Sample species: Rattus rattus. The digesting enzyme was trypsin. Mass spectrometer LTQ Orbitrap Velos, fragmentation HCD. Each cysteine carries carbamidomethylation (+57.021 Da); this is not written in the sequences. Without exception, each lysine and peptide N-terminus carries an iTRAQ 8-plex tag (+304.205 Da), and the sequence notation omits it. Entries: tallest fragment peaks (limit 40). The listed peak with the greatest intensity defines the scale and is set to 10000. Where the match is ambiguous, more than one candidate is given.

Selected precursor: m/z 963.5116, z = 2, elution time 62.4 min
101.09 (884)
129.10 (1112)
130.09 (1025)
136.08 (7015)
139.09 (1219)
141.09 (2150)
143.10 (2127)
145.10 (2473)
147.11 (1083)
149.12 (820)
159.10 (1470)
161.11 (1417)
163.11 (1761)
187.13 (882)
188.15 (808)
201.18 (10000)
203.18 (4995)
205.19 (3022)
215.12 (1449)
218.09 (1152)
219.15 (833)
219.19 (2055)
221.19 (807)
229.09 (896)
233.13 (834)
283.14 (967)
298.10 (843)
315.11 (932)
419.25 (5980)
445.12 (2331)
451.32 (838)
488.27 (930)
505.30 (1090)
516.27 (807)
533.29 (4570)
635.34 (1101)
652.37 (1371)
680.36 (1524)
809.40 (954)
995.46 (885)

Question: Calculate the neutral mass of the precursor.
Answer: With 1.00728 as the proton mass, (m/z − 1.00728) × 2 = 1925.009 Da.

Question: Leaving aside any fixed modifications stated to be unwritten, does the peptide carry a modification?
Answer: No, none.

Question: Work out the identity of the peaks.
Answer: 136.08 (imm. Y); 419.25 (b1); 451.32 (y1); 505.30 (a2); 516.27 (b2-NH3); 533.29 (b2); 652.37 (a3); 680.36 (b3); 809.40 (b4); 995.46 (b6)

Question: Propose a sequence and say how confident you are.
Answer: NNFEADAYFVK
P(correct): 99%

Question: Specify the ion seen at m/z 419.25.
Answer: The peak at m/z 419.25 is assigned to b1, which represents the first residue (N), charge 1+.